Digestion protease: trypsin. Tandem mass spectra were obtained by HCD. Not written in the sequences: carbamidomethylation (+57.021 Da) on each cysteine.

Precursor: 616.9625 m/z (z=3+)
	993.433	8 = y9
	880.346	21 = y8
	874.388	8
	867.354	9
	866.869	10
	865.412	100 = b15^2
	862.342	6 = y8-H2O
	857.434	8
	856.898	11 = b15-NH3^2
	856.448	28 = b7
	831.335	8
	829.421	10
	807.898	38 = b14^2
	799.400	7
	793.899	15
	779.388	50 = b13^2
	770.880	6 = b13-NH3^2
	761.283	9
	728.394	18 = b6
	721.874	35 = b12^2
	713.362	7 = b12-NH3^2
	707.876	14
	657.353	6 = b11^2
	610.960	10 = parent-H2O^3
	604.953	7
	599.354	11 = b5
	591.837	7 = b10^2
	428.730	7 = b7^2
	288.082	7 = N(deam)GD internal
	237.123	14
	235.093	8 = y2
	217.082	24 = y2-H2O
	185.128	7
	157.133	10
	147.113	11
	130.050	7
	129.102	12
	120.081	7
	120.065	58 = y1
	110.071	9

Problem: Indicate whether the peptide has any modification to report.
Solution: Yes. What should be reported: deamidation on N13.

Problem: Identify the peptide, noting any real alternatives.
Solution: ISRLEEQLGRMEN(deam)GDT (99%)

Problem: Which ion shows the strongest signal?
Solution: The peak at m/z 865.412 comes from b15^2, that is, the first 15 residues (ISRLEEQLGRMENGD), charge 2+.